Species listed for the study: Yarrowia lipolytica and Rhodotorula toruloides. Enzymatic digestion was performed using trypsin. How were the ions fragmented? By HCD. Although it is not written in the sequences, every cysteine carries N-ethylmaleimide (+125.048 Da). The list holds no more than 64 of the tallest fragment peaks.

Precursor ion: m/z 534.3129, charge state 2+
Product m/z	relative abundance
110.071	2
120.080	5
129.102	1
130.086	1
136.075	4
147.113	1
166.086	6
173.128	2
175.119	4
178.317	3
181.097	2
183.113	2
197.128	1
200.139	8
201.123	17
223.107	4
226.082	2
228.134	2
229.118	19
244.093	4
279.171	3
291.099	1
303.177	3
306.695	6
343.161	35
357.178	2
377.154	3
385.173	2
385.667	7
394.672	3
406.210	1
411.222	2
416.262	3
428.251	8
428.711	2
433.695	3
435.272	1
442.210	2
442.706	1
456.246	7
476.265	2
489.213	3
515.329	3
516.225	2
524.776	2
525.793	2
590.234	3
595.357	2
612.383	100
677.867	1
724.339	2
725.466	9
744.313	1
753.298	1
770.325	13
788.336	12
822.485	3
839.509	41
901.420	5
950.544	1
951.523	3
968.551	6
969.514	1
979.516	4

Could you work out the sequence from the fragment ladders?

For precursor m/z 534.3129 and charge 2+: neutral mass 1066.611 Da.

We read the y series from the C-terminus, starting from water plus a proton (19.018):
y1 175.119: +156.101 = R
y2 303.177: +128.058 = Q
y3 416.262: +113.085 = L/I
y4 515.329: +99.067 = V
y5 612.383: +97.054 = P
y6 725.466: +113.083 = L/I
y7 839.509: +114.043 = N
y8 968.551: +129.042 = E
Between the last y ion and the whole peptide (MH+): 99.07 = V

Beginning at a proton (1.007), read the b ions from the N-terminus:
b2 229.118: +228.111 = perhaps D + L/I, or E + V, or M + P (order unknown)
b3 343.161: +114.043 = N
b4 456.246: +113.085 = L/I

The peptide VENLPVIQR is the match, with a theoretical mass of 1066.613 Da. These steps cannot tell L from I.

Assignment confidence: confident
Fragment assignments: 175.119 y1 | 303.177 y2 | 416.262 y3 | 515.329 y4 | 612.383 y5 | 306.695 y5++ | 725.466 y6 | 839.509 y7 | 968.551 y8 | 229.118 b2 | 343.161 b3 | 456.246 b4 | 595.357 y5-NH3 | 822.485 y7-NH3 | 950.544 y8-H2O | 951.523 y8-NH3 | 476.265 y8-NH3++ | 201.123 a2 | 428.251 a4 | 197.128 internal PV | 200.139 internal NL-CO | 226.082 internal EN-H2O | 228.134 internal NL | 244.093 internal EN | 357.178 internal ENL